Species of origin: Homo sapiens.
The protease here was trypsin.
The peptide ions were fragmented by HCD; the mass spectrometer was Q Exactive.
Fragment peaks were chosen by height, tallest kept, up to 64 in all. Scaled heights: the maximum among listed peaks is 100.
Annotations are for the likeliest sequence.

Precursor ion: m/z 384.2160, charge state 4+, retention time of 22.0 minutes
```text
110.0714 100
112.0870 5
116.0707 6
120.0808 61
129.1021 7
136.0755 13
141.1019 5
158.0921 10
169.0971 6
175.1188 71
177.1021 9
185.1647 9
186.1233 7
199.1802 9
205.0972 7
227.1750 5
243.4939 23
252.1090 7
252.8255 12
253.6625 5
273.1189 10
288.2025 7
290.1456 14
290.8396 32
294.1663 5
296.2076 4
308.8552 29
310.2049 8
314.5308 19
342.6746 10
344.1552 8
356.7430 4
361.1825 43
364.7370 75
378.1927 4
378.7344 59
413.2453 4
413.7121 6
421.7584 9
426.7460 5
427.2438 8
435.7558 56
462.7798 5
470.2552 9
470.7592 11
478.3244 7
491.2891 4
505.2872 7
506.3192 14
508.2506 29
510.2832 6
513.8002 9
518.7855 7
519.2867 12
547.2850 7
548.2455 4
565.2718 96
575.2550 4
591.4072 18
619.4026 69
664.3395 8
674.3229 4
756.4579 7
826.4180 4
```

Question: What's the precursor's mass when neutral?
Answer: That works out to 1532.835 Da: (m/z − 1.00728) × 4.

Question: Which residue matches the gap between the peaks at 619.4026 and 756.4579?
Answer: The peaks are 137.0553 apart, matching histidine (H) with residue mass 137.0589.

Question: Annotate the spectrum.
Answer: 110.0714: Imm-H, 565.2718: y5, 175.1188: y1, 619.4026: b5, 120.0808: Imm-F, 378.7344: b6^2, 435.7558: b7^2, 361.1825: y3, 290.8396: b7^3, 508.2506: y4, 591.4072: a5, 506.3192: b4, 290.1456: y2, 252.8255: b6^3, 158.0921: y1-NH3, 273.1189: y2-NH3, 177.1021: int GF-CO, 513.8002: b9^2, 310.2049: b5^2, 344.1552: y3-NH3, 427.2438: b7-NH3^2, 664.3395: y6, 252.1090: int HN, 478.3244: a4, 756.4579: b6, 505.2872: b9-NH3^2, 205.0972: int GF, 253.6625: b4^2, 426.7460: b7-H2O^2, 294.1663: b2, 112.0870: Imm-R-NH3, 548.2455: y5-NH3

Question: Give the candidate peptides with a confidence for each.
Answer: HRLVLHNVGFADR
Assignment confidence: near certain, 99%